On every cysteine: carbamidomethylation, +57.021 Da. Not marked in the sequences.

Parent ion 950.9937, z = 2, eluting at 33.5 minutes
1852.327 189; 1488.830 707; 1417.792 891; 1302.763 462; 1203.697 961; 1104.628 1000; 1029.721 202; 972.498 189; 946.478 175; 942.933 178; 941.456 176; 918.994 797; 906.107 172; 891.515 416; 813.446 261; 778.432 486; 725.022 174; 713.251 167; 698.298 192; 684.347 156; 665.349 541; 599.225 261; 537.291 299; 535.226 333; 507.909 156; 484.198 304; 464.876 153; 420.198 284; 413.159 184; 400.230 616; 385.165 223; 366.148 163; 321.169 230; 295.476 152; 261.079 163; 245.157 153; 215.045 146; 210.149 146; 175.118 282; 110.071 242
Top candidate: AGM[Oxidation]HADVVNVILGAHPQR (0.99)
Modified residues: oxidation on M3 | Elemental formula: C81H133N27O24S | Mass error: -0.5 ppm | Share of listed intensity explained: 76%
Interpreted peaks: 110.071: immonium H, 175.118: y1, 385.165: a4, 400.230: y3, 413.159: b4, 420.198: b5-CH4SO, 484.198: b5, 535.226: b6-CH4SO, 537.291: y4, 599.225: b6, 665.349: y6, 698.298: b7, 778.432: y7, 813.446: y15 2+, 891.515: y8, 918.994: precursor-CH4SO 2+, 946.478: b10-CH4SO, 1104.628: y10, 1203.697: y11, 1302.763: y12, 1417.792: y13, 1488.830: y14

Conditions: This sample is of Prevotella intermedia ATCC 25611 = DSM 20706 origin. Proteins were cut into peptides with trypsin. MS used: Orbitrap Fusion Lumos.